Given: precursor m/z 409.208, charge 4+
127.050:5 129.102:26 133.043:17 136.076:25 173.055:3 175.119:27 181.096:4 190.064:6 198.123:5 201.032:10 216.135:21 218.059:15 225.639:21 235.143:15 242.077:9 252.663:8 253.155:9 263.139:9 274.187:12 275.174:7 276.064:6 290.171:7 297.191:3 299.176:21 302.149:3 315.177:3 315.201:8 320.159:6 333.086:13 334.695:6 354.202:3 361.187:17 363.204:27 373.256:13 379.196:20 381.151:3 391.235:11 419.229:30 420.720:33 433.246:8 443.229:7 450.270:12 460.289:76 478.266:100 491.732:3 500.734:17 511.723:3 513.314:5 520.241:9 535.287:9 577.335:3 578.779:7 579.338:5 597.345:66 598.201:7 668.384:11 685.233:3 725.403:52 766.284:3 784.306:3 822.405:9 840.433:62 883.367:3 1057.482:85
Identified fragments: immonium C(cam) (133.043) | immonium Y (136.076) | int. DG (173.055) | y1 (175.119) | b3-H2O++ (181.096) | int. GC[+57.0215]-CO (190.064) | b2-H2O (198.123) | b2 (216.135) | int. GC[+57.0215] (218.059) | int. YV-CO (235.143) | int. YV (263.139) | y2 (274.187) | int. C[+57.0215]D (276.064) | y5-H2O++ (290.171) | y5++ (299.176) | int. GC[+57.0215]D (333.086) | y6++ (334.695) | y7-H2O++ (354.202) | b3-H2O (361.187) | y7++ (363.204) | y3 (373.256) | b3 (379.196) | int. DGAH (381.151) | int. KYV (391.235) | int. YVVG (419.229) | y8++ (420.720) | a4 (450.270) | y4 (460.289) | b4 (478.266) | y9-H2O++ (491.732) | y9++ (500.734) | y10-H2O++ (520.241) | b5 (577.335) | y11++ (578.779) | y5-H2O (579.338) | y5 (597.345) | y6 (668.384) | y7 (725.403) | y8 (840.433) | y10 (1057.482)
Leading candidate: SKYVVGC[+57.0215]DGAHSVVR - firm, 99%
Chemical formula: C69H112N22O22S; Monoisotopic mass: 1632.8042 Da; Intensity explained: 83%; Bonds covered: 13 of 14; From protein: FAD-binding domain-containing protein (SMACR_02762, A0A8S8ZFP4); Location: 157-171; Organism: Sordaria macrospora; Order taken from the database: S1-K2

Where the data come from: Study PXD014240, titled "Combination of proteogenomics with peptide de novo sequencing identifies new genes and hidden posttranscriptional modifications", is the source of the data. The sample derives from Sordaria macrospora. Conditions of this sample: strain: R19027 (wild type); genotype: wild type; genome: PRJNA391581; material: mycelium; time: 7 days; medium: BMM liquid medium; method: trypsin digestion, pH 8. Proteolysis was carried out with trypsin.